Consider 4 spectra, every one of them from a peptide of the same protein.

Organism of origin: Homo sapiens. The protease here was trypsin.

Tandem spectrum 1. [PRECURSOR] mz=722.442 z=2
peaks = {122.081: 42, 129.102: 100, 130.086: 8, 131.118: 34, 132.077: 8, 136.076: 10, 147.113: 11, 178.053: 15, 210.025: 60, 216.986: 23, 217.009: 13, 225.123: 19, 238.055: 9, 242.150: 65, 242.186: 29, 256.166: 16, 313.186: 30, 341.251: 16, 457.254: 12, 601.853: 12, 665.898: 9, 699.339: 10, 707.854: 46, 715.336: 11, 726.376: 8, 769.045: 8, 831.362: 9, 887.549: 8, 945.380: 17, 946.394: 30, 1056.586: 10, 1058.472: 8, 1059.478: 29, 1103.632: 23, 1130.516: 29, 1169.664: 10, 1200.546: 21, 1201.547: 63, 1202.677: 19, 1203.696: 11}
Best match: LKVSELKEELKK 99%
Fragment annotation:
129.10: y1-H2O
130.09: y1-NH3
147.11: y1
242.19: b2
341.25: b3
601.85: y10++
665.90: y11++
887.55: y7
1056.59: b9
1103.63: y9
1169.66: b10
1202.68: y10

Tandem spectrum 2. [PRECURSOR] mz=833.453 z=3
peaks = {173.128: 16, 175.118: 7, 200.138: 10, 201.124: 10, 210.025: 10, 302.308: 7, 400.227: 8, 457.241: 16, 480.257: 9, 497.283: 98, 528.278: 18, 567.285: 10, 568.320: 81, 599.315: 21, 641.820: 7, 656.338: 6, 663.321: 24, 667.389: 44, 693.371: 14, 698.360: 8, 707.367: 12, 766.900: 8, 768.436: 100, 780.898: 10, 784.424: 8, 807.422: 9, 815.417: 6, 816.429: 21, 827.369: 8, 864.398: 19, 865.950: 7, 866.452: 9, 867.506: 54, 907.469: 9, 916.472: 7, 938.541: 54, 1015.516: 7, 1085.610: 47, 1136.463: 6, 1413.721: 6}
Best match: GAAKEAAGKSSGPTSLFAVTVAPPGAR 99%
Fragment annotation:
173.13: internal-SL-CO
175.12: y1
200.14: internal-AK
201.12: internal-SL
400.23: y4
457.24: b5
480.26: y5-NH3
497.28: y5
528.28: b6
568.32: y6
599.32: b7
641.82: b15-H2O++
656.34: b8
667.39: y7
698.36: b16-H2O++
707.37: b16++
768.44: y8
780.90: b17++
784.42: b9
807.42: b18-H2O++
816.43: b18++
865.95: b19++
866.45: b19++ iso1
867.51: y9
907.47: b20-H2O++
916.47: b20++
938.54: y10
1015.52: b12
1085.61: y11
1413.72: b16

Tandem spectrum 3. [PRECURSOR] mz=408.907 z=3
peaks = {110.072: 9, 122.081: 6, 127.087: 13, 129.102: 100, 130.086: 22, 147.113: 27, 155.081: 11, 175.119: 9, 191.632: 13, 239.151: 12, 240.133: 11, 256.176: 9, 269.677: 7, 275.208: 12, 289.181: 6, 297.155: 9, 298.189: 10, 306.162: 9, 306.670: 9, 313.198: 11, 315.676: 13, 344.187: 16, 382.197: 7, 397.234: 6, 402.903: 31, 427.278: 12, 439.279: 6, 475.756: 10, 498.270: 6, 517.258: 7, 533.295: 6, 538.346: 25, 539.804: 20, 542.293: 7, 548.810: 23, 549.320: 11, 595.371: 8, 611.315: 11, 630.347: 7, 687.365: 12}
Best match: VRGPKGPEEKK 99%
Fragment annotation:
127.09: internal-GP-CO
129.10: y1-H2O
130.09: y1-NH3
147.11: y1
155.08: internal-GP
239.15: b2-NH3
256.18: b2
269.68: b5++
275.21: y2
289.18: b6-H2O++
298.19: b6++
306.67: y5-H2O++
313.20: b3
315.68: y5++
344.19: y6++
402.90: p-H2O+++
439.28: internal-RGPK
475.76: b9++
533.30: y4
538.35: b5
539.80: b10++
595.37: b6
630.35: y5
687.37: y6

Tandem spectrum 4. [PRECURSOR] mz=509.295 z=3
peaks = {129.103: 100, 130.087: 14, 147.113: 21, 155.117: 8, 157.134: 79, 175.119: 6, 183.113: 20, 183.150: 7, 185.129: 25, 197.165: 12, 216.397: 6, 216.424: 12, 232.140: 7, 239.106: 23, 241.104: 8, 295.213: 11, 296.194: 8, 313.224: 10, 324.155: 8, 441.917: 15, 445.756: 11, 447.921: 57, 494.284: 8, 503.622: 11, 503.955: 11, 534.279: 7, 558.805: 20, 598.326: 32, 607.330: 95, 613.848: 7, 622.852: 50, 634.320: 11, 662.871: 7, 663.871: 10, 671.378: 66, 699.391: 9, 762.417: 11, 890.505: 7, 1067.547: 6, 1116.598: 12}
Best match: KALPPEKKQNTGSK 99%
Fragment annotation:
129.10: y1-H2O
130.09: y1-NH3
147.11: y1
183.11: b2-NH3
295.21: b3-H2O
296.19: b3-NH3
313.22: b3
324.16: internal-PPE
445.76: y8++
503.62: p-NH3+++
503.96: p-NH3+++ iso1
558.81: y10++
598.33: y11-H2O++
607.33: y11++
634.32: y6
663.87: y12++
699.39: y13++
762.42: y7
890.51: y8
1116.60: y10

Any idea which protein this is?
Heterogeneous nuclear ribonucleoprotein U (HNRNPU, Q00839).

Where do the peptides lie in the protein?
LKVSELKEELKK (11-22), GAAKEAAGKSSGPTSLFAVTVAPPGAR (178-204), VRGPKGPEEKK (485-495), KALPPEKKQNTGSK (675-688).

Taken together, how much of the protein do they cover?
Covered: 64 of 825 residues = 8%.